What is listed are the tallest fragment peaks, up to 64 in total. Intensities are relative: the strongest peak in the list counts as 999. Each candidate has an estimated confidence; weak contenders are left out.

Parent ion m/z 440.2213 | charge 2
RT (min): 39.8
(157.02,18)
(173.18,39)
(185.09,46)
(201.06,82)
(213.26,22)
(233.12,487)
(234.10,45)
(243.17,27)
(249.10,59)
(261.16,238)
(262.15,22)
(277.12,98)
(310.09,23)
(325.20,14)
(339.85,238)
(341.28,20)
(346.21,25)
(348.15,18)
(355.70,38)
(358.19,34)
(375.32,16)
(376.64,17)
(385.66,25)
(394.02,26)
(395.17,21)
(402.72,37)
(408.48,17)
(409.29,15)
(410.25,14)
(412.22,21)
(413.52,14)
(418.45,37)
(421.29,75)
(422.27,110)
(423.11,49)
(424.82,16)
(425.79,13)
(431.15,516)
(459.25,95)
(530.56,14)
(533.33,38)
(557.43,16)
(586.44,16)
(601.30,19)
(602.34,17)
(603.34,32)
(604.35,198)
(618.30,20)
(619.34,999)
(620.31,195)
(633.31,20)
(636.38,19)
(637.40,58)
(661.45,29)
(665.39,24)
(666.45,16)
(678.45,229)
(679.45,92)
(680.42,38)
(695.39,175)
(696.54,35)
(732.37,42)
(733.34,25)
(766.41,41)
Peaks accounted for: y3+ 358.19; y4+ 459.25; y5+ 619.34; y6+ 732.37; b3+ 421.29; b6+ 733.34; y3-NH3+ 341.28; a2+ 233.12; y2+ or b2+ 261.16; parent-H2O++ 431.15; y5+ isotope 620.31
Interpretation: FIC[+57.0215]TPNK (confident)
Modifications: carbamidomethylation on C3; Monoisotopic mass: 878.4320 Da; Explained intensity: 53%; Organism: Myxococcus xanthus; Measured neutral mass: 878.428 Da

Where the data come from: Sample: Myxococcus xanthus DK 1622. Sample details: strain: DK1622; material: colony cells from interaction zone; medium: CTT agar (1.5%); pairing: wild type with wild type (non-boundary); genotype: wild type. Digest: trypsin. Tandem mass spectra were obtained on LTQ Orbitrap Velos by means of CID fragmentation. Low-resolution MS/MS; allow 0.5 m/z on fragment masses.